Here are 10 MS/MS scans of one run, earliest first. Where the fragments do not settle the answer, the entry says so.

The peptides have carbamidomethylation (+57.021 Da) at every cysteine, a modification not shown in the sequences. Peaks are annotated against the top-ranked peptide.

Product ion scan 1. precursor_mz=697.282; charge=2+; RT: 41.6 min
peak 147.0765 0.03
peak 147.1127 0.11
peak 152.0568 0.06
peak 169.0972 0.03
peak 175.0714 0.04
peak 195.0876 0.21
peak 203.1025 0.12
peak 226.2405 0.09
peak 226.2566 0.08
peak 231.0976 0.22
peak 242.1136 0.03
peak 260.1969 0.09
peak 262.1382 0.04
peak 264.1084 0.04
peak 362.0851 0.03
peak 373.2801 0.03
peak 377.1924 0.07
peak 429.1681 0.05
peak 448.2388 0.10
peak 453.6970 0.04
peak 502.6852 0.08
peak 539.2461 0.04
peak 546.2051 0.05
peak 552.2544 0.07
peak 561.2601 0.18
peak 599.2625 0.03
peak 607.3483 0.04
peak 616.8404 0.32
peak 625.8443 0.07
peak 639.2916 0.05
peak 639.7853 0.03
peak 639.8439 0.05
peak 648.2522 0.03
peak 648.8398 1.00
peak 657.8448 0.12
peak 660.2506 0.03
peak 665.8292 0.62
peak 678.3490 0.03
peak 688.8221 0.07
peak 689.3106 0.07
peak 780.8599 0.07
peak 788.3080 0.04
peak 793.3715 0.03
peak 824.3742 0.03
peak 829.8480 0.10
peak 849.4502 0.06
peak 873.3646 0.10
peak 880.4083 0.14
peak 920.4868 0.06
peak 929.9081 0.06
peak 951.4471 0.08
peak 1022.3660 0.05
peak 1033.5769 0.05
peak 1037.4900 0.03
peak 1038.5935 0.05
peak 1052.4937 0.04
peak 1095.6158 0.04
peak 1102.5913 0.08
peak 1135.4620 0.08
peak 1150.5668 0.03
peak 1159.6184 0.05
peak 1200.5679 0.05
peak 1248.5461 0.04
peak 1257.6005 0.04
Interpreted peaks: {"a2+": 147.0765, "y1+": 147.1127, "b2+": 175.0714, "y2+": 262.1382, "y4+": 448.2388, "y11-H3PO4++": 561.2601, "y6+": 678.3490, "y7+": 793.3715, "y8+": 880.4083, "y9+": 951.4471, "y10+": 1052.4937}
Proposed sequence: SSS(+79.97)TASDMVSVDK, 0.75 / SSST(+79.97)ASDMVSVDK, 0.10
Same sequence; the site is what is uncertain.
Measured neutral mass: 1392.549 Da

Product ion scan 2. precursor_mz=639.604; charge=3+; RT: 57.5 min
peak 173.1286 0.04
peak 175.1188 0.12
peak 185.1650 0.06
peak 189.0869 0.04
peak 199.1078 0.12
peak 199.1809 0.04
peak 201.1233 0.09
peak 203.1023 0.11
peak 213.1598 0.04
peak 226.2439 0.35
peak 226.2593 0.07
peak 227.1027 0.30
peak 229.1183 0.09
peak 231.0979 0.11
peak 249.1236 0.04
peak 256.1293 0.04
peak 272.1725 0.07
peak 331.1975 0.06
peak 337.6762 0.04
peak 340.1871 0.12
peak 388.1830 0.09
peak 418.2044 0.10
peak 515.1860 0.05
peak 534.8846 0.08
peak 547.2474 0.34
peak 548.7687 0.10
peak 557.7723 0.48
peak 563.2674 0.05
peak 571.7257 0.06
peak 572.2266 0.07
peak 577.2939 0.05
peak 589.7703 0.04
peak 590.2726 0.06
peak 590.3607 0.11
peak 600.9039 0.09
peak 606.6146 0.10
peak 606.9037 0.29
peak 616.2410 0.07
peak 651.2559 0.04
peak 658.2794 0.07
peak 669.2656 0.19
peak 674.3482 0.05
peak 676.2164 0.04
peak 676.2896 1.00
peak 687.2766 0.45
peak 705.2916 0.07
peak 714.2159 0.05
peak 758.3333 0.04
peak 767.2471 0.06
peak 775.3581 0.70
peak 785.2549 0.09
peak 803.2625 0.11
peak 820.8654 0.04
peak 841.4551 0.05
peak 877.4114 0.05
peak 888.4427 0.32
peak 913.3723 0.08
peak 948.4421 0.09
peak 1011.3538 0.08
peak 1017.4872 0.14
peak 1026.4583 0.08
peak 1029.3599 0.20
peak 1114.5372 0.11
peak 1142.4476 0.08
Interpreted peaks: {"y1+": 175.1188, "int. LV-CO": 185.1650, "int. PE-CO": 199.1078, "int. VE-CO": 201.1233, "b2+": 203.1023, "int. LV": 213.1598, "int. PE": 227.1027, "int. VE": 229.1183, "int. PEL": 340.1871, "y6++": 388.1830, "y3+": 418.2044, "y4+": 547.2474, "y9-H2O++": 548.7687, "y9++": 557.7723, "y5-H2O+": 658.2794, "y5+": 676.2896, "b7-H3PO4+": 705.2916, "b6-H2O+": 714.2159, "y6-NH3+": 758.3333, "y6+": 775.3581, "b7-H2O+": 785.2549, "b7+": 803.2625, "y7+": 888.4427, "b9-H2O+": 1011.3538, "y8+": 1017.4872, "b9+": 1029.3599, "y9+": 1114.5372, "b10+": 1142.4476}
Proposed sequence: TTS(+79.97)CTTAPELVEENER, 0.65 / TTSCT(+79.97)TAPELVEENER, 0.20
Same sequence; the site is what is uncertain.
Measured neutral mass: 1915.790 Da

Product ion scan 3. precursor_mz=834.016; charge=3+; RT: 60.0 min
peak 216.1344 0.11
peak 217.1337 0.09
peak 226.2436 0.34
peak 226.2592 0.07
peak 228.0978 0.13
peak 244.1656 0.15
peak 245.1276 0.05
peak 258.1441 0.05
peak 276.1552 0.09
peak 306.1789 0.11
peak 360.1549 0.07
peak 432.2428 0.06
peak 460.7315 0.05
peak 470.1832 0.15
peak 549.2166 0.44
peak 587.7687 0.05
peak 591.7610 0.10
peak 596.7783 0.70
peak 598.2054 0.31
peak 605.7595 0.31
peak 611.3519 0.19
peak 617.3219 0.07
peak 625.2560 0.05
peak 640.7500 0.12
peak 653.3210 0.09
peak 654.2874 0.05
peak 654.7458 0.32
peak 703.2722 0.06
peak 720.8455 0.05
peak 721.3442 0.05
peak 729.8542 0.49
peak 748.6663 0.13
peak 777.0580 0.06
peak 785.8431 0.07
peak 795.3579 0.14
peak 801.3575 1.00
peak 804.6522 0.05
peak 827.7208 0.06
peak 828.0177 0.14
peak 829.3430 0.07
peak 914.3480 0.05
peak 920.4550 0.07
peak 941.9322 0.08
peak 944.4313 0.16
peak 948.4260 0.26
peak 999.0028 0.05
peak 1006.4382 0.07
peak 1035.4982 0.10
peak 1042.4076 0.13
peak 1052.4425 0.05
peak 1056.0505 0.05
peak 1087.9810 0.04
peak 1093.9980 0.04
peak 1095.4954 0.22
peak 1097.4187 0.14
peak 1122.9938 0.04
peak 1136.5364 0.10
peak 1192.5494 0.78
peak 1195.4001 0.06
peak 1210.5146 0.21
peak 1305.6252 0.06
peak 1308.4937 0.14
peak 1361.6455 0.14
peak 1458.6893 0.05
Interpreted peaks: {"int. PF-CO": 217.1337, "b3-H3PO4+": 228.0978, "int. PF": 245.1276, "y2-H2O+": 258.1441, "y2+": 276.1552, "int. PFD": 360.1549, "y4+": 432.2428, "b10-H3PO4++": 549.2166, "y11-H2O++": 587.7687, "y11++": 596.7783, "b10++": 598.2054, "b11-H3PO4++": 605.7595, "y6+": 617.3219, "y12++": 653.3210, "b12-H3PO4++": 654.2874, "b11++": 654.7458, "b12++": 703.2722, "parent-H3PO4+++": 801.3575, "parent-H2O+++": 828.0177, "y17++": 941.9322, "y9+": 948.4260, "y18++": 1006.4382, "y19++": 1087.9810, "y10+": 1095.4954, "b10-H3PO4+": 1097.4187, "y20-NH3++": 1122.9938, "y11+": 1192.5494, "b10+": 1195.4001, "b11-H3PO4+": 1210.5146, "y12+": 1305.6252, "b11+": 1308.4937}
Proposed sequence: S(+79.97)ASYEHTSHDLPFDSENAGVEK, 0.45 / SAS(+79.97)YEHTSHDLPFDSENAGVEK, 0.40
Same sequence; the site is what is uncertain.
Measured neutral mass: 2499.026 Da

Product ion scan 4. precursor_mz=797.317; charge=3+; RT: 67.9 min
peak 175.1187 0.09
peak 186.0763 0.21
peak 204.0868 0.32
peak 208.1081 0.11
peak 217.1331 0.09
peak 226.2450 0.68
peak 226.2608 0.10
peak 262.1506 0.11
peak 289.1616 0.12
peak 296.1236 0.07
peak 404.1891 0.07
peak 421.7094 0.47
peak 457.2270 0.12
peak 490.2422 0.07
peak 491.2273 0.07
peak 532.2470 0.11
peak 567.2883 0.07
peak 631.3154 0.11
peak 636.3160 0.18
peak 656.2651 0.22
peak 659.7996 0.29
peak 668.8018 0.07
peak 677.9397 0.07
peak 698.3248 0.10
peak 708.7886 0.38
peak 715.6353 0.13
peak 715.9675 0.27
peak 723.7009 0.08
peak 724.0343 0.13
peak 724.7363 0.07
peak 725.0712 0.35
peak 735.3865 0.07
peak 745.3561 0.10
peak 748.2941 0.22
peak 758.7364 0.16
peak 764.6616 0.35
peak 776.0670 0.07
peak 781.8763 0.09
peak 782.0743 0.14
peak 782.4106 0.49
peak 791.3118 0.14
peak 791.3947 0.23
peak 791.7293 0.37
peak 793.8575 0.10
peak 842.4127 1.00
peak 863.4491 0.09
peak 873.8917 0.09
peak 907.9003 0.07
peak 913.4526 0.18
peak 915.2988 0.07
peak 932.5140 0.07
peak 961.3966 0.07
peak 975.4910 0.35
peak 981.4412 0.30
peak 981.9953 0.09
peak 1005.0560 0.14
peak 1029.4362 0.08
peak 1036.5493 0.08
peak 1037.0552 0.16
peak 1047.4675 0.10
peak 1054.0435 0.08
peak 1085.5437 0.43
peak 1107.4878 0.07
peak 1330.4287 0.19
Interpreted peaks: {"y1+": 175.1187, "a2+": 217.1331, "y9++": 491.2273, "y5+": 567.2883, "b11-H3PO4++": 656.2651, "y6+": 698.3248, "y19+++": 748.2941, "parent-H3PO4+++": 764.6616, "parent-H2O+++": 791.3118, "y9+": 981.4412, "y11-H3PO4+": 1107.4878}
Proposed sequence: FPQDMHEYHGS(+79.97)PGEMGTSFR, 0.90
Elemental formula: C100H141N28O35PS2 | Intensity explained: 15% | Measured neutral mass: 2388.929 Da | Residues whose order the peaks leave open: P2-S11, P12-E14, G16-F19

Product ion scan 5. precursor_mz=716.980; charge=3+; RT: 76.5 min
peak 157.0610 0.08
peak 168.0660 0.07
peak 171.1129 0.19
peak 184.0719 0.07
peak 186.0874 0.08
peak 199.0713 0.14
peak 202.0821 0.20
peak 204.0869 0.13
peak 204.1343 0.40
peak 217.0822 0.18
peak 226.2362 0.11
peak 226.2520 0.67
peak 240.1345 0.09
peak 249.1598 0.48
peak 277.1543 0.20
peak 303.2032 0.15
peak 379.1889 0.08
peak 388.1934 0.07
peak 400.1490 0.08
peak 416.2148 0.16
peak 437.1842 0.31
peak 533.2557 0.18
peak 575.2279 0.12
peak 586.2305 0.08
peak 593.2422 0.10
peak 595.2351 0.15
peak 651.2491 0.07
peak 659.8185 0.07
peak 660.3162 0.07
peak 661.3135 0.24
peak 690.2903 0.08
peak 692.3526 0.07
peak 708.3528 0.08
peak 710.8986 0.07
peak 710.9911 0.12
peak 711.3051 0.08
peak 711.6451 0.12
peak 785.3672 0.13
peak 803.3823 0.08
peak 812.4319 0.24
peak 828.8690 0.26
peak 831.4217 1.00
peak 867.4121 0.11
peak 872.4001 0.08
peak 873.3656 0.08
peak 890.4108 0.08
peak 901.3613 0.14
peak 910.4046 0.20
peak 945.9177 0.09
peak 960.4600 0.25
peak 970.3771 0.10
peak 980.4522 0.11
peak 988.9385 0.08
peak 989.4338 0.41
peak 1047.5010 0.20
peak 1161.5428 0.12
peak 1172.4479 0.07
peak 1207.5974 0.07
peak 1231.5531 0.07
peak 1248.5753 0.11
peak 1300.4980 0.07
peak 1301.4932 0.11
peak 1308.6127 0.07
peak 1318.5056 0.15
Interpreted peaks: {"int. LG": 171.1129, "int. SN-H2O": 184.0719, "int. GQ": 186.0874, "int. SE-H2O": 199.0713, "int. SN": 202.0821, "y2+": 204.1343, "int. SE": 217.0822, "a2+": 249.1598, "b2+": 277.1543, "y3+": 303.2032, "y8++": 416.2148, "b3+": 437.1842, "y5+": 533.2557, "b5-H3PO4+": 593.2422, "y6+": 661.3135, "b6-H3PO4+": 690.2903, "parent-NH3+++": 711.3051, "parent-NH3+++ 13C": 711.6451, "b7-H3PO4+": 803.3823, "y8+": 831.4217, "b8-H3PO4+": 890.4108, "b7+": 901.3613, "y9+": 960.4600, "b8-H2O+": 970.3771, "y10+": 1047.5010, "y11+": 1161.5428, "b10-NH3+": 1172.4479, "y12-NH3+": 1231.5531, "y12+": 1248.5753, "b11-H2O+": 1300.4980, "b11-NH3+": 1301.4932, "b11+": 1318.5056}
Proposed sequence: YLCSS(+79.97)PLSNSELGQDDVGK, 0.85 / YLCS(+79.97)SPLSNSELGQDDVGK, 0.15
Same sequence; the site is what is uncertain.
Elemental formula: C86H138N23O37PS | Intensity explained: 59% | Measured neutral mass: 2147.918 Da | Residues whose order the peaks leave open: Y1-L2, S4-L7, L12-G13, G18-K19

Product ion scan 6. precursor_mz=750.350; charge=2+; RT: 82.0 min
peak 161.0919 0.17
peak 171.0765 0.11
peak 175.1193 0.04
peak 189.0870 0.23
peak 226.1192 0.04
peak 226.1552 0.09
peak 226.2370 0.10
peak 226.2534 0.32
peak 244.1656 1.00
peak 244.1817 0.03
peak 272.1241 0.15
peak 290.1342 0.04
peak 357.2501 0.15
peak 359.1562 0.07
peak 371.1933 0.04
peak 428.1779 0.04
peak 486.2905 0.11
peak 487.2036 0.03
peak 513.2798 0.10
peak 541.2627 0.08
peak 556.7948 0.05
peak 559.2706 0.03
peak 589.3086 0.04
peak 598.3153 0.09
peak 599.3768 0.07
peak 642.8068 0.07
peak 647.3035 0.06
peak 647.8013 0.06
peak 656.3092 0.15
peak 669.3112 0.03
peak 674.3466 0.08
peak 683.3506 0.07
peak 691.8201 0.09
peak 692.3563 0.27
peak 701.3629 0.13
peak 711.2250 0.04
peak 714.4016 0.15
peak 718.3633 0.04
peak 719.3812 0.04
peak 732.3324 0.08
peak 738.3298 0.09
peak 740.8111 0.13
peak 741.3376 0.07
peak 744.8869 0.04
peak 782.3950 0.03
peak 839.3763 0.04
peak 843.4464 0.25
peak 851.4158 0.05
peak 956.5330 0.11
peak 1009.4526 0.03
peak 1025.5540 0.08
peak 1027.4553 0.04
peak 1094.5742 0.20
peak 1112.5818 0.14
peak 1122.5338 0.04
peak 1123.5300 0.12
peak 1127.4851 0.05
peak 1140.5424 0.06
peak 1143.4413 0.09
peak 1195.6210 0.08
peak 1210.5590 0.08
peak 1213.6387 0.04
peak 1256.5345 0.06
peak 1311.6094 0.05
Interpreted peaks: {"a2+": 161.0919, "b2-H2O+": 171.0765, "b2+": 189.0870, "y2-H2O+": 226.1552, "y2+": 244.1656, "b3-H2O+": 272.1241, "b3+": 290.1342, "y3+": 357.2501, "b4-H2O+": 359.1562, "y4+": 486.2905, "int. EDLE": 487.2036, "y9-H3PO4++": 513.2798, "y10-H3PO4++": 556.7948, "b6-H3PO4+": 559.2706, "y5+": 599.3768, "y11-H2O++": 647.3035, "y11-NH3++": 647.8013, "y11++": 656.3092, "parent-H3PO4++": 701.3629, "y6+": 714.4016, "parent-H2O++": 741.3376, "y7+": 843.4464, "y8+": 956.5330, "y9-H3PO4+": 1025.5540, "y10-H3PO4+": 1112.5818, "y9+": 1123.5300, "b10+": 1143.4413, "y10+": 1210.5590, "y11-H3PO4+": 1213.6387, "b11+": 1256.5345, "y11+": 1311.6094}
Proposed sequence: TSTSS(+79.97)LEDLEIPK, 0.98
Elemental formula: C60H103N14O28P | Intensity explained: 62% | Measured neutral mass: 1498.685 Da | Residues whose order the peaks leave open: T1-S2, P12-K13

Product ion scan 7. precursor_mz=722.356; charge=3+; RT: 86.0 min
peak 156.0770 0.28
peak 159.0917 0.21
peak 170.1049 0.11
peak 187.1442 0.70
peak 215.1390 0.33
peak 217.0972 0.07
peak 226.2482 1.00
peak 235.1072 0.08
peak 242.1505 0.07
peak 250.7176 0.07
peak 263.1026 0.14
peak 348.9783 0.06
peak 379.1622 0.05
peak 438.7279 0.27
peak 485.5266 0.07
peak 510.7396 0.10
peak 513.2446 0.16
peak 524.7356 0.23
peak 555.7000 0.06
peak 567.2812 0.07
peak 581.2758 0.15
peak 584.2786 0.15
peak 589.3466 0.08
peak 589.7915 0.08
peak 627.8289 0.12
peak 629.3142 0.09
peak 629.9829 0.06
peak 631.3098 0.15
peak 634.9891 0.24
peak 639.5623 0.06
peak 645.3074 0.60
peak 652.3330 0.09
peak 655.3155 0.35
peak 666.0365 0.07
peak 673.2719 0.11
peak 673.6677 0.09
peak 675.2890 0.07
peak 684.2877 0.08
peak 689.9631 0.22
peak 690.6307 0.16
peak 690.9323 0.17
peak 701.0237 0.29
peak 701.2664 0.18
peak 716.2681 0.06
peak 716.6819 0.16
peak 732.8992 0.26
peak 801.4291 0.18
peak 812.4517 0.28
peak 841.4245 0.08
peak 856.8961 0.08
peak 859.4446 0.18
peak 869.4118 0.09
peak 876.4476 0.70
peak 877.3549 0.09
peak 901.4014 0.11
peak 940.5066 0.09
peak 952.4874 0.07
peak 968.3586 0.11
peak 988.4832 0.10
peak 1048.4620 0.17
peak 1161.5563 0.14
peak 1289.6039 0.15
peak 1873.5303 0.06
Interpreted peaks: {"immonium W": 159.0917, "a2+": 235.1072, "b2+": 263.1026, "y8++": 438.7279, "b8++": 524.7356, "b9++": 581.2758, "int. PLHLQ": 589.3466, "y11++": 627.8289, "y16+++": 634.9891, "b10++": 645.3074, "a5+": 673.2719, "parent-CH4SO+++": 701.0237, "b5+": 701.2664, "parent-NH3+++": 716.6819, "y13++": 732.8992, "y14++": 801.4291, "y8-CH4SO+": 812.4517, "y8+": 876.4476, "b15-NH3++": 901.4014, "y9-CH4SO+": 940.5066, "b8+": 1048.4620, "b9+": 1161.5563, "b10+": 1289.6039}
Proposed sequence: FDWDHPLHLQPM(+15.99)SPTTVK, 0.90
Elemental formula: C99H145N25O28S | Intensity explained: 45% | Measured neutral mass: 2164.046 Da | Residues whose order the peaks leave open: F1-D2, W3-D4, P6-L7, P11-K18

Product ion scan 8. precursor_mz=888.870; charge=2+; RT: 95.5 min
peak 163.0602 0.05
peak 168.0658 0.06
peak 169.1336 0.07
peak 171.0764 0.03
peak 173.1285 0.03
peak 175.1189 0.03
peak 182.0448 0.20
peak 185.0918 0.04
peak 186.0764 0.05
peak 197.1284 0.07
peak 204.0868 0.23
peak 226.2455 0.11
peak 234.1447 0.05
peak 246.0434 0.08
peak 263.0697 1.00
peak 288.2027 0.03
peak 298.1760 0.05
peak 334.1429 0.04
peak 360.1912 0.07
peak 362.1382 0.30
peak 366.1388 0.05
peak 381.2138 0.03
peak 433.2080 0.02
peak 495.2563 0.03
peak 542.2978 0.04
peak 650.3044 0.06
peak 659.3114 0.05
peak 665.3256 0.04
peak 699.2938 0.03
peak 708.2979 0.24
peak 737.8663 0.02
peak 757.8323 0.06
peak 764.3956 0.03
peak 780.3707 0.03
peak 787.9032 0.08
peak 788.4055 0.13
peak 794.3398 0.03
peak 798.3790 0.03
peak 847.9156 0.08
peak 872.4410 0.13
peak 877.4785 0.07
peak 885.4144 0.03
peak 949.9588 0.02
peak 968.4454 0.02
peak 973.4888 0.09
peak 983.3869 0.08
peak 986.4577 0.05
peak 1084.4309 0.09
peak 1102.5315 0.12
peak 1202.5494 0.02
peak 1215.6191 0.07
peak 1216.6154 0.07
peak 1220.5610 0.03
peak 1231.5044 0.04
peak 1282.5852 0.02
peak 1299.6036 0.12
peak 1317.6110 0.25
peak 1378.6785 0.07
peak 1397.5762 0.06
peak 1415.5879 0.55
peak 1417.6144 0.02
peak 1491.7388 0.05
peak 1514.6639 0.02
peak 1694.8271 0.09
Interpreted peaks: {"int. VP-CO": 169.1336, "int. PS": 185.0918, "int. VP": 197.1284, "y2+": 234.1447, "b2+": 263.0697, "a3+": 334.1429, "b3+": 362.1382, "y3+": 381.2138, "int. PSFT": 433.2080, "y4+": 495.2563, "y12-H3PO4++": 659.3114, "y12-H2O++": 699.2938, "y12++": 708.2979, "y13++": 757.8323, "b7+": 794.3398, "y7-H3PO4+": 798.3790, "y8-H3PO4+": 885.4144, "y8+": 983.3869, "y9-H3PO4+": 986.4577, "y9+": 1084.4309, "y11-H3PO4+": 1220.5610, "y10+": 1231.5044, "y12-H3PO4+": 1317.6110, "y12-H2O+": 1397.5762, "y12+": 1415.5879, "y13+": 1514.6639}
Proposed sequence: DM(+15.99)VPSFTSSS(+79.97)FNFSK, 0.40 / DM(+15.99)VPSFTSS(+79.97)SFNFSK, 0.35 / DM(+15.99)VPSFTS(+79.97)SSFNFSK, 0.15
Same sequence; the site is what is uncertain.
Measured neutral mass: 1775.725 Da

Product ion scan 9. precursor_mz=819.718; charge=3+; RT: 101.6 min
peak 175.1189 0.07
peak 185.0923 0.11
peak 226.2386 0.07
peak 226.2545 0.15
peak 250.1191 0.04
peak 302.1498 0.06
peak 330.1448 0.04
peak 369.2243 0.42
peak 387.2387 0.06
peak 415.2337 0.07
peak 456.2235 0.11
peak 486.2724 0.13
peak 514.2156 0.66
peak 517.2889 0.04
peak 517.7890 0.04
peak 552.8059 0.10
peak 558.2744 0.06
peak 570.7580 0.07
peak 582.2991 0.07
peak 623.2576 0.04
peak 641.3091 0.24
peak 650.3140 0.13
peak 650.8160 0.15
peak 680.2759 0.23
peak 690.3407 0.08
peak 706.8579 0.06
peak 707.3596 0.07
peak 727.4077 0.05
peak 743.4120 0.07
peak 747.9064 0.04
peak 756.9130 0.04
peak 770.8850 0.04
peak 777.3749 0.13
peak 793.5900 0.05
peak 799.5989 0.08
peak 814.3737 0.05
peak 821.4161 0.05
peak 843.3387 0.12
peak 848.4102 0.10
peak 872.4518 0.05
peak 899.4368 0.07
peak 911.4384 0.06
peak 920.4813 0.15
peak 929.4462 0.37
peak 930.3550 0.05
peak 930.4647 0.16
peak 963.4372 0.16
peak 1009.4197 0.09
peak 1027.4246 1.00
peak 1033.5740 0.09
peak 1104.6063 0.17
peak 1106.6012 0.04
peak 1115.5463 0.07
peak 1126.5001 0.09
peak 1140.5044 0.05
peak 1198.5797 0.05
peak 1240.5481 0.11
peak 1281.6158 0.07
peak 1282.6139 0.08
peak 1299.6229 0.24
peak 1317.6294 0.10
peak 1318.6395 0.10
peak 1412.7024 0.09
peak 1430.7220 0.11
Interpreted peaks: {"y1+": 175.1189, "int. PS": 185.0923, "b3+": 302.1498, "y3+": 369.2243, "a4+": 387.2387, "b4+": 415.2337, "b5+": 486.2724, "y9++": 514.2156, "y10++": 570.7580, "y6-H3PO4+": 582.2991, "y5+": 623.2576, "y6+": 680.2759, "b8+": 743.4120, "y7+": 843.3387, "b9+": 872.4518, "y9-H3PO4+": 929.4462, "y9-H2O+": 1009.4197, "y9+": 1027.4246, "b11+": 1115.5463, "y10+": 1140.5044, "b12-H2O+": 1198.5797, "b13-H2O+": 1299.6229, "b13+": 1317.6294, "b13+ 13C": 1318.6395, "b14-H2O+": 1412.7024, "b14+": 1430.7220}
Proposed sequence: FGPLASGLENETTLPSYGSS(+79.97)PPR, 0.85 / FGPLASGLENETTLPSYGS(+79.97)SPPR, 0.15
Same sequence; the site is what is uncertain.
Elemental formula: C105H162N27O39P | Intensity explained: 58% | Measured neutral mass: 2456.132 Da | Residues whose order the peaks leave open: F1-P3, S6-L8, N10-E11, P15-S16, S19-S20

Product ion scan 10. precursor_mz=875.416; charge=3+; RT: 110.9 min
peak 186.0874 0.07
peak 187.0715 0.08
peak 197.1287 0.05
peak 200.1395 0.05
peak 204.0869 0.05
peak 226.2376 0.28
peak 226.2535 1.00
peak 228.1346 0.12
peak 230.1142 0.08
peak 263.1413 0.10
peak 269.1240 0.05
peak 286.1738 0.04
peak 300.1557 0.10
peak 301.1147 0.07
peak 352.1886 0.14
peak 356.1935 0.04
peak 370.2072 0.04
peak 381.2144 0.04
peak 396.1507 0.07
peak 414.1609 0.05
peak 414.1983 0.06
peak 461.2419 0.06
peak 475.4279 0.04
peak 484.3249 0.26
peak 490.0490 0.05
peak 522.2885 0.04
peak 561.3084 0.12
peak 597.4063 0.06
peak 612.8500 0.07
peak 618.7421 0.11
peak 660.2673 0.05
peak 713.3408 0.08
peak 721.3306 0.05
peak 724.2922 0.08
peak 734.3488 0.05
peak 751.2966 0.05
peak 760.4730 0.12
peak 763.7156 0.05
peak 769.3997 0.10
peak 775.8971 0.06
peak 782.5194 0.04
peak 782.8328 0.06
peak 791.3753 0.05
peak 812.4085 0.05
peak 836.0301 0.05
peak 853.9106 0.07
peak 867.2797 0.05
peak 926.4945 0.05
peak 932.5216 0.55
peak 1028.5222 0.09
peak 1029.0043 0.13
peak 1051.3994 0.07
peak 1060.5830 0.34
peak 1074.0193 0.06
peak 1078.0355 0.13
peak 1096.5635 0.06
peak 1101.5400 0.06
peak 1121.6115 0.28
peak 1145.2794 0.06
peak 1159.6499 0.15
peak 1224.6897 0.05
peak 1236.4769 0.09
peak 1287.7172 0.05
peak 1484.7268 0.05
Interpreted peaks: {"int. QGD": 301.1147, "int. QVQ": 356.1935, "int. LANA": 370.2072, "b5-H3PO4+": 414.1609, "y4+": 484.3249, "y5+": 597.4063, "y6+": 760.4730, "b8+": 867.2797, "y8+": 932.5216, "b10+": 1051.3994, "y9+": 1060.5830, "y10+": 1159.6499, "b12+": 1236.4769, "y11+": 1287.7172}
Proposed sequence: AGDST(+79.97)PEELANATQVQGDYLPIVR, 0.60 / AGDS(+79.97)TPEELANATQVQGDYLPIVR, 0.30
Same sequence; the site is what is uncertain.
Measured neutral mass: 2623.226 Da

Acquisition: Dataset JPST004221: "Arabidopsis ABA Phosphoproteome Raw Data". Organism: Arabidopsis thaliana. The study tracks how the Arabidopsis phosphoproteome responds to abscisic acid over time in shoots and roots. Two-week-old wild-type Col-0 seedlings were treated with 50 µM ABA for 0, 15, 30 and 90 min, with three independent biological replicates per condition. Sample details: strain: Col-0; genotype: wild type; material: root; treatment: abscisic acid (ABA); dose: 50 µM; time: 0 min; extract: phosphopeptide enrichment (HAMMOC). The digestion used trypsin. Acquisition details: instrument Q Exactive, fragmentation HCD.